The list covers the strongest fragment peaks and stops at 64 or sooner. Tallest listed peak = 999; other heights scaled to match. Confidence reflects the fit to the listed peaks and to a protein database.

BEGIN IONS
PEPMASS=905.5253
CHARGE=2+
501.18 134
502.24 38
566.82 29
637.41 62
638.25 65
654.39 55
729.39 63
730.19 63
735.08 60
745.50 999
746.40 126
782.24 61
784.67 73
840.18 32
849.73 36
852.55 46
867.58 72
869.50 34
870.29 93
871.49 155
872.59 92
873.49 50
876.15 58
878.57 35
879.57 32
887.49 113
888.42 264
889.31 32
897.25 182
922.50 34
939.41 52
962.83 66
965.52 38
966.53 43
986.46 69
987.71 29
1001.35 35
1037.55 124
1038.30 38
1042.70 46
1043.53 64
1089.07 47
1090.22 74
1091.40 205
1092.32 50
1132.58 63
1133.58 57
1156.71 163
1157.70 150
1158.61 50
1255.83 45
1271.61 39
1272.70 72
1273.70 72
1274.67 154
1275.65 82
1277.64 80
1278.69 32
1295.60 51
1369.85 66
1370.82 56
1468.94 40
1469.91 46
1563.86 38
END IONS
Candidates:
#1 NGAVVNVGIDPSKVVITK [highly likely]
Calculated monoisotopic mass: 1809.0360 Da; Precursor error: +0.0 ppm; Share of listed intensity explained: 21%; Bonds covered: 6 of 17; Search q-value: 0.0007; Protein: Uncharacterized protein (CHLRE_01g040000v5, A8HMG7); Residues: 90-107
Annotation:
  1156.71 y11
  871.49 y8
  1157.70 y11 M+1
  872.59 y8 M+1
  986.46 y9
  1369.85 y13
  637.41 b7-17
  735.08 y14(2+)
  1370.82 y13 M+1
  654.39 b7
  939.41 b10
  1469.91 y14 M+1
  1255.83 y12
  1468.94 y14
  922.50 b10-17

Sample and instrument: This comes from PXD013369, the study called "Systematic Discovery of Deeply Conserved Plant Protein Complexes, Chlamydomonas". Sample: Chlamydomonas reinhardtii. Sample conditions: run type: fraction series; strain: UTEX 2337 (cell wall-less); material: whole cells; extract: nuclear extract (CelLytic PN kit); method: size exclusion fractionation (BioSep-SEC-s4000), Orbitrap Fusion; fraction: 14. The proteins had been digested by trypsin. Expect fragment mass errors of up to 0.5 m/z.